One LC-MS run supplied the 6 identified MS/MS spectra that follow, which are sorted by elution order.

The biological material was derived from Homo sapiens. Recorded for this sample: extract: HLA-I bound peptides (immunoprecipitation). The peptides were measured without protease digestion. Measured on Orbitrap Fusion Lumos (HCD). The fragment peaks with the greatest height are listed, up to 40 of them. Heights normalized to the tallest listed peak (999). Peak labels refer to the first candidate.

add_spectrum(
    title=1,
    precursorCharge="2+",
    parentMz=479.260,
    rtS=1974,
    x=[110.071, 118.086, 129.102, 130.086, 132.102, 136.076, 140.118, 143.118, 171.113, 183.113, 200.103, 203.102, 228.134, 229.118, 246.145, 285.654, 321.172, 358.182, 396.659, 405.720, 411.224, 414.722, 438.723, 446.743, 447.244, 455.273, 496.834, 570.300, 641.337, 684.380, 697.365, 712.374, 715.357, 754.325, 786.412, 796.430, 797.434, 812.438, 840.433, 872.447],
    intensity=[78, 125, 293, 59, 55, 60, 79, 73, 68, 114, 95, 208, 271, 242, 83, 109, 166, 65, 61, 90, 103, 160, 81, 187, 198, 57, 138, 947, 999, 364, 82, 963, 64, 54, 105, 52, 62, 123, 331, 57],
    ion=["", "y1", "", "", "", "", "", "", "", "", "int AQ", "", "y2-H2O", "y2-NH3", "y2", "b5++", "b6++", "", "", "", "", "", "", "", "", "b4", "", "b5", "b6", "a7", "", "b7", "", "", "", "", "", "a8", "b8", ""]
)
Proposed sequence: RLANDAAQV (firm)
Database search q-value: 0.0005 | Species: Homo sapiens

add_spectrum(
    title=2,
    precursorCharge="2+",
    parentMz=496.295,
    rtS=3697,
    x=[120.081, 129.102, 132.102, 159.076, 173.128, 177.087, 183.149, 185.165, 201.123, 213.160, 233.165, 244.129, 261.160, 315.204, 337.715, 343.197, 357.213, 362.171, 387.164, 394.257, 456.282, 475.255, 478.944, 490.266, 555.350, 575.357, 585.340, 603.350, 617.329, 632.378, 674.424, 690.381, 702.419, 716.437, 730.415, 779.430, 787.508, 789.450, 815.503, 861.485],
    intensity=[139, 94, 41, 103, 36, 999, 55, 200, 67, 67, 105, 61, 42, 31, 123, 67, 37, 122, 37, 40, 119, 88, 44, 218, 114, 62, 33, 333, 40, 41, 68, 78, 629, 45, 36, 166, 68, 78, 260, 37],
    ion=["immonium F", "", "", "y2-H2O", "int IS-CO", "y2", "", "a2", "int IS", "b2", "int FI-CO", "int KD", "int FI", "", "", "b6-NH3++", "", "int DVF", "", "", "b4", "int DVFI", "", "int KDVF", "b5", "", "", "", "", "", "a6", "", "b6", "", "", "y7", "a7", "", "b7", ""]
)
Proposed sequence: LVKDVFISA (firm)
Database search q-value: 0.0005 | Species: Homo sapiens

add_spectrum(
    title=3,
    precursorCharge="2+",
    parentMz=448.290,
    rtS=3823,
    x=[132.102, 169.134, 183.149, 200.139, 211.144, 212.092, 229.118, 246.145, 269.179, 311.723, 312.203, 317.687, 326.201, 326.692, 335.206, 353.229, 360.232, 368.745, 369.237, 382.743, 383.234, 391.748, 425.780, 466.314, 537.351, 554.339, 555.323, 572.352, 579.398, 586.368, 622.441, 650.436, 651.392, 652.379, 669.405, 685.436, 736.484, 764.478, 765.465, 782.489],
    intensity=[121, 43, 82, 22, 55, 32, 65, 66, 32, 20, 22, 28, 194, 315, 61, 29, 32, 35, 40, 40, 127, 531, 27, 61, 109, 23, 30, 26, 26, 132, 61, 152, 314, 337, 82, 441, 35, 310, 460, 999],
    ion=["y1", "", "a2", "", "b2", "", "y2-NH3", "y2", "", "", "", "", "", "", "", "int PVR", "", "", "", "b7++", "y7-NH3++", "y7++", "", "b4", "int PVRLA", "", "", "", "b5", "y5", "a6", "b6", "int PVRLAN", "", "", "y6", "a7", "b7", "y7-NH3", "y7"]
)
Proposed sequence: LPVRLANI (good)
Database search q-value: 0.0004

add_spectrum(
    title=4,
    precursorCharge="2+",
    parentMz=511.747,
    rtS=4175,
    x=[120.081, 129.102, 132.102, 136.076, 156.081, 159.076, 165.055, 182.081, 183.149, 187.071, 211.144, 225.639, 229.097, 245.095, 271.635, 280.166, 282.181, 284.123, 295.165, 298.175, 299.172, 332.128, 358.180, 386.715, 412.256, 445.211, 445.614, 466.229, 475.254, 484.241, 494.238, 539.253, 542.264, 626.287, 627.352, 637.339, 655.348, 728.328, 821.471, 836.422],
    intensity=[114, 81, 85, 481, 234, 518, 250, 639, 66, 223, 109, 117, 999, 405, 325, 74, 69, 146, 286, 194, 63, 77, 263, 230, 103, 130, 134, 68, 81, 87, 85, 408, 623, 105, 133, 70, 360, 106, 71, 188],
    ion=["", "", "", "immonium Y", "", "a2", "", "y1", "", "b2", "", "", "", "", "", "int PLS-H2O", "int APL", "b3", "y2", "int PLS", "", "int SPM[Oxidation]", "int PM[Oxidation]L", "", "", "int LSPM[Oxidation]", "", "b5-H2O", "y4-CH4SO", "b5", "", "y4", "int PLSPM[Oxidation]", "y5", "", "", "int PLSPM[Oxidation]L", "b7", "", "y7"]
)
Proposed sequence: DAPLSPM[Oxidation]LY (firm)
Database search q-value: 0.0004 | Species: Homo sapiens

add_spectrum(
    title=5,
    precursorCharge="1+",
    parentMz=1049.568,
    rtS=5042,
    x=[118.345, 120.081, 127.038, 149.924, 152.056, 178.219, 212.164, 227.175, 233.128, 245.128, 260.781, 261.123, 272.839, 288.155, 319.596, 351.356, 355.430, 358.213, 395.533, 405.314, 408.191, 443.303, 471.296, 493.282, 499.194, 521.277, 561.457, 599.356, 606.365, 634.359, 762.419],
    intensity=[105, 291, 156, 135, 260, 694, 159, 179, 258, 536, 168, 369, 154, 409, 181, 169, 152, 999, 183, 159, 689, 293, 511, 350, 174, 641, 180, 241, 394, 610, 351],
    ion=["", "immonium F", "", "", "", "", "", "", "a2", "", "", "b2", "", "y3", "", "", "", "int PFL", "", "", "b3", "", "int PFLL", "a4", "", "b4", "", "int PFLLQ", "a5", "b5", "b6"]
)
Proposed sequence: YPFLLQPTA (firm)
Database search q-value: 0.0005 | Species: Homo sapiens

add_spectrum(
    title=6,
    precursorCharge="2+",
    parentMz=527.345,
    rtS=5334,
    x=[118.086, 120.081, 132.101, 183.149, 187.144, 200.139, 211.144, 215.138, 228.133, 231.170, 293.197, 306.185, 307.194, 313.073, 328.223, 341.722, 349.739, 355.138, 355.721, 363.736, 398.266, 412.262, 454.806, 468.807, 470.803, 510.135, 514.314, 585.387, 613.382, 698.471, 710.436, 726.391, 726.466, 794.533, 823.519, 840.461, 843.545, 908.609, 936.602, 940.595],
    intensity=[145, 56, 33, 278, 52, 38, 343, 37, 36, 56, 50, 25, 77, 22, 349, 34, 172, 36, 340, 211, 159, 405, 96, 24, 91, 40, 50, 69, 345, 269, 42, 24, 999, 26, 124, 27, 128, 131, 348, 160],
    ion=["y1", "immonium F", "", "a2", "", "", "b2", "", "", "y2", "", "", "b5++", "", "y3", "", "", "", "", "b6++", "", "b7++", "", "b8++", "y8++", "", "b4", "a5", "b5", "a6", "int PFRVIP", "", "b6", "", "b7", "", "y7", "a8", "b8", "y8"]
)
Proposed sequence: LPFRVIPLV (firm)
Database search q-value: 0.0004 | Species: Homo sapiens